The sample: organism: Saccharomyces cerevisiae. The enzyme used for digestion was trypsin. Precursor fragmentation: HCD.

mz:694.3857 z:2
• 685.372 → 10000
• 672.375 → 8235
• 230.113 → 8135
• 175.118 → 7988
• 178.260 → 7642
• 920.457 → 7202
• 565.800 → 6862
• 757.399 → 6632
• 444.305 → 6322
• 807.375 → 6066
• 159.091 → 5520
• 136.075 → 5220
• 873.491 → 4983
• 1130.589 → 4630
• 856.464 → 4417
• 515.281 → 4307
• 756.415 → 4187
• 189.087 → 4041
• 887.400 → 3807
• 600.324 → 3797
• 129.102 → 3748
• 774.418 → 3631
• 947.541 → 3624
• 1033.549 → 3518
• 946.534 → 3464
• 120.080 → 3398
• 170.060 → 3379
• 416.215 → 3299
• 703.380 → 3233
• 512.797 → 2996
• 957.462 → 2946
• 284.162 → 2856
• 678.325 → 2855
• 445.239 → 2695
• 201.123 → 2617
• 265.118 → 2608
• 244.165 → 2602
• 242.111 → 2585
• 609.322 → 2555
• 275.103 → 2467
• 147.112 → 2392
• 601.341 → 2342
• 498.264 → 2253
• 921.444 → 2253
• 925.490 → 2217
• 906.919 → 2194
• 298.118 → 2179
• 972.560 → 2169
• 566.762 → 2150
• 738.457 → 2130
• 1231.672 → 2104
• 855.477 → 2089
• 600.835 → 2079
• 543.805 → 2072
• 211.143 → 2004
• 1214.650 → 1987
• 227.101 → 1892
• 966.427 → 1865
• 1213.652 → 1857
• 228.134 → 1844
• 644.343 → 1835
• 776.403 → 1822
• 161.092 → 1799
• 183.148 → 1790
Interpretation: TSLNVVAGSDLRR
Match confidence: 99%
Elemental formula: C57H102N20O20 | Theoretical neutral mass: 1386.7579 Da | Error: -0.8 ppm | Explained intensity: 30% | Bond coverage: 8 of 12 | Residues whose order the peaks leave open: T1-S2, G8-D10, L11-R12
Ions assigned: [(175.12, "y1"), (444.31, "y3"), (703.38, "y6"), (774.42, "y7"), (873.49, "y8"), (972.56, "y9"), (543.81, "y10²⁺"), (189.09, "b2"), (416.22, "b4"), (515.28, "b5"), (1213.65, "b12"), (756.42, "y7-H2O"), (757.40, "y7-NH3"), (855.48, "y8-H2O"), (856.46, "y8-NH3"), (284.16, "b3-H2O"), (161.09, "a2"), (228.13, "internal VAG"), (1214.65, "b12 isotope")]